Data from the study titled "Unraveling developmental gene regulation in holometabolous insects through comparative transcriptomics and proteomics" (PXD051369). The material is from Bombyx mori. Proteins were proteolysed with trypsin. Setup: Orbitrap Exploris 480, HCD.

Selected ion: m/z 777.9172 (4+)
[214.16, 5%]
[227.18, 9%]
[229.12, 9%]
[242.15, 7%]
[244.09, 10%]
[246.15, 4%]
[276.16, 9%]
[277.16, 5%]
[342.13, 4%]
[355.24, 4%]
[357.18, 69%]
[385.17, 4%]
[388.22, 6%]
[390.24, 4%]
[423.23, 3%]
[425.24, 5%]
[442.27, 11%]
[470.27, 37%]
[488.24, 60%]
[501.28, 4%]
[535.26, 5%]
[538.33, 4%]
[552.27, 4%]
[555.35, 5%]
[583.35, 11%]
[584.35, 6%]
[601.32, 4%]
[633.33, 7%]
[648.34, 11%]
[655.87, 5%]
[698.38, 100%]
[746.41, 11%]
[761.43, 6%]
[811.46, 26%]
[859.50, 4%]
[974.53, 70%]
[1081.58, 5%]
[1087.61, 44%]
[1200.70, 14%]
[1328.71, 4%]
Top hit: DDKK(+57.02)KPVALLMHGLLGSADDWLLM(+15.99)GPSK
Estimated probability: 10%
Could also be: DDKKK(+57.02)PVALLMHGLLGSADDWLLM(+15.99)GPSK 10%; DDK(+57.02)KKPVALLMHGLLGSADDWLLM(+15.99)GPSK 10%; something unlisted 70%
Peak labels (top candidate):
388.22	y4
535.26	y5 +M(+15.99)
648.34	y6 +L
761.43	y7 +L
470.27	b8++
583.35	b10++ +LL
1081.58	b20++
584.35	y6-CH4SO
342.13	b3-NH3